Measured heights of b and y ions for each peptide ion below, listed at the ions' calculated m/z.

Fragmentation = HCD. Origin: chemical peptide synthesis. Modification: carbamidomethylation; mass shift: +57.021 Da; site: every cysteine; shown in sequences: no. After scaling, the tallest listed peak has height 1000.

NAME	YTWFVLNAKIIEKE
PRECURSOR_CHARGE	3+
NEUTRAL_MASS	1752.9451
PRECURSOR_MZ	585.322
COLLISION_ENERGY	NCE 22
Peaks
<148.0604, 30> = y1
<265.1183, 290> = b2
<276.1554, 10> = y2
<451.1976, 20> = b3
<472.7742, 20> = y8++
<529.3162, 60> = y9++
<578.8505, 140> = y10++
<598.2660, 10> = b4
<631.3661, 10> = y5
<652.3846, 360> = y11++
<745.4243, 1000> = y12++
<795.9481, 180> = y13++
END

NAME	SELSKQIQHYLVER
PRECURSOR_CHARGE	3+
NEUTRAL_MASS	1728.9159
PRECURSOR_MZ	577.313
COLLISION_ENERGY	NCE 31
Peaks
<175.1190, 351> = y1
<217.0819, 838> = b2
<304.1616, 54> = y2
<330.1660, 108> = b3
<403.2299, 162> = y3
<408.7218, 270> = y6++
<417.1980, 27> = b4
<516.3140, 514> = y4
<526.2802, 243> = b9++
<529.2931, 81> = y8++
<545.2930, 54> = b5
<593.3224, 189> = y9++
<607.8118, 108> = b10++
<657.3699, 351> = y10++
<664.3539, 27> = b11++
<673.3515, 108> = b6
<679.3774, 595> = y5
<700.8859, 1000> = y11++
<757.4279, 892> = y12++
<778.4094, 54> = b13++
<786.4356, 81> = b7
<816.4363, 487> = y6
<821.9492, 54> = y13++
<914.4942, 135> = b8
<944.4948, 135> = y7
<1057.5789, 108> = y8
<1185.6375, 54> = y9
END

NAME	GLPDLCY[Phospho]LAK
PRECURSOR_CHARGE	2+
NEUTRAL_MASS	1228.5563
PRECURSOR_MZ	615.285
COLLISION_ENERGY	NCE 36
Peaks
<147.1128, 400> = y1
<171.1128, 110> = b2
<218.1499, 240> = y2
<331.2340, 120> = y3
<530.2327, 1000> = y8++
<574.2637, 280> = y4
<734.2943, 510> = y5
<847.3784, 700> = y6
<962.4053, 870> = y7
<1059.4580, 330> = y8
END

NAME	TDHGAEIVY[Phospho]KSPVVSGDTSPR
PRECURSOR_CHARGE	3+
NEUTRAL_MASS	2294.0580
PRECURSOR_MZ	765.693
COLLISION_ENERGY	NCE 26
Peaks
<175.1190, 22> = y1
<217.0819, 22> = b2
<272.1717, 45> = y2
<354.1408, 292> = b3
<359.2037, 34> = y3
<409.7038, 22> = y8++
<411.1623, 101> = b4
<460.2514, 326> = y4
<482.1994, 169> = b5
<507.7644, 584> = y10++
<551.2804, 213> = y11++
<575.2784, 56> = y5
<597.7632, 112> = b10++
<611.2420, 236> = b6
<615.3279, 90> = y12++
<641.2792, 663> = b11++
<689.8056, 146> = b12++
<719.3318, 1000> = y7
<724.3260, 326> = b7
<736.8427, 247> = y13++
<739.3398, 550> = b13++
<786.3769, 270> = y14++
<788.8740, 449> = b14++
<818.4003, 921> = y8
<823.3945, 461> = b8
<832.3900, 146> = b15++
<842.9189, 258> = y15++
<907.4402, 213> = y16++
<917.4687, 191> = y9
<918.4142, 270> = b17++
<942.9588, 112> = y17++
<971.4695, 550> = y18++
<1012.4540, 34> = b19++
<1014.5214, 1000> = y10
<1039.9990, 34> = y19++
<1066.4241, 281> = b9
<1101.5535, 315> = y11
<1194.5190, 180> = b10
<1229.6484, 22> = y12
<1281.5511, 101> = b11
END

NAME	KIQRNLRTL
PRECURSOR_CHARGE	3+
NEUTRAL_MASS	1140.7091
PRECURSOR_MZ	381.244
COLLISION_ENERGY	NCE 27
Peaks
<233.1496, 10> = y2
<386.7430, 10> = y6++
<389.2507, 10> = y3
<450.7723, 550> = y7++
<502.3347, 10> = y4
<507.3144, 1000> = y8++
<616.3777, 20> = y5
END

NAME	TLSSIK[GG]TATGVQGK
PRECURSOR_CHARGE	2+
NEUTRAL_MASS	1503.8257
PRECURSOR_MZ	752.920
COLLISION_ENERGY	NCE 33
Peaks
<147.1128, 190> = y1
<204.1343, 410> = y2
<215.1390, 640> = b2
<302.1711, 120> = b3
<332.1928, 230> = y3
<389.2031, 110> = b4
<431.2613, 90> = y4
<488.2827, 280> = y5
<502.2871, 220> = b5
<558.8222, 160> = y10++
<589.3304, 370> = y6
<602.3382, 90> = y11++
<645.8542, 150> = y12++
<660.3675, 410> = y7
<744.4250, 150> = b6
<761.4152, 1000> = y8
<1003.5531, 790> = y9
<1116.6372, 160> = y10
<1203.6692, 220> = y11
<1290.7012, 330> = y12
END